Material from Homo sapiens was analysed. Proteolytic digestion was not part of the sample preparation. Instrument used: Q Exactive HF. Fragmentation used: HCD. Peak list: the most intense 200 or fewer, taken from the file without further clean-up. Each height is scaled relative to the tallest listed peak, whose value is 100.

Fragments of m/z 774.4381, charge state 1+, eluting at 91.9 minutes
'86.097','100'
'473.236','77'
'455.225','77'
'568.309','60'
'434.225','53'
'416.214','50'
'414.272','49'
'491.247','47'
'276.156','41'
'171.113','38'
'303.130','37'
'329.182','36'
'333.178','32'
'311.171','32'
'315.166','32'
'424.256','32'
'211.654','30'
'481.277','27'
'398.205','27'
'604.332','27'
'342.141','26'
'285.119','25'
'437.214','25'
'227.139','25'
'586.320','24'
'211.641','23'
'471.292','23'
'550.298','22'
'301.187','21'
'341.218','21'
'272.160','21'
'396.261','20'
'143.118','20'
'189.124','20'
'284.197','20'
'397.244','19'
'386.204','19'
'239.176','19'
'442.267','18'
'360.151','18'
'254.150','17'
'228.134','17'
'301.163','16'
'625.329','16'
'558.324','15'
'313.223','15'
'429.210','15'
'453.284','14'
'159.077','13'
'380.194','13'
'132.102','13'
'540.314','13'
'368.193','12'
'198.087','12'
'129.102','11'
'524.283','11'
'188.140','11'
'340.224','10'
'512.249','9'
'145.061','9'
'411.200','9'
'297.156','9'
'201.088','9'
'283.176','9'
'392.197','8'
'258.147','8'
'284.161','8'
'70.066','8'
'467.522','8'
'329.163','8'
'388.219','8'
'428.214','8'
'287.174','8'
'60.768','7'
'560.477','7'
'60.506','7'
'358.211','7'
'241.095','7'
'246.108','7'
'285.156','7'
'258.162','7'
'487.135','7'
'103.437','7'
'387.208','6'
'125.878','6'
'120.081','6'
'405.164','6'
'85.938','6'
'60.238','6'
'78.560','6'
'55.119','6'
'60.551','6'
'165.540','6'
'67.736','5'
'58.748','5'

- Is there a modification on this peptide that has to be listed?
  No, none to report.

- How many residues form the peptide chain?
  Residues: 9.

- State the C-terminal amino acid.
  Leucine or isoleucine [L/I].

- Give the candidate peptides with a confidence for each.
  GLLGTGSGL
Conf.: almost certain, 99%
Lower-ranked matches: none in contention

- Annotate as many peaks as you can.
  imm L/I 86.10; y1+ 132.10; a2+ 143.12; internal-GS 145.06; internal-GT 159.08; b2+ 171.11; y2+ 189.12; internal-TGS 246.11; internal-LGT-H2O 254.15; y3-H2O+ 258.15; internal-LGT 272.16; y3+ 276.16; b3+ 284.20; internal-GTGS 303.13; a4+ 313.22; y4-H2O+ 315.17; internal-LGTG 329.18; y4+ 333.18; b4+ 341.22; a5+ 414.27; y5-H2O+ 416.21; b5-H2O+ 424.26; y5+ 434.23; b5+ 442.27; y6-H2O+ 473.24; b6-H2O+ 481.28; y6+ 491.25; a7+ 558.32; b7-H2O+ 568.31; b7+ 586.32; y7+ 604.33; b8-H2O+ 625.33

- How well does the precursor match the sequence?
  The expected m/z is 774.4356, making the error +3.2 ppm.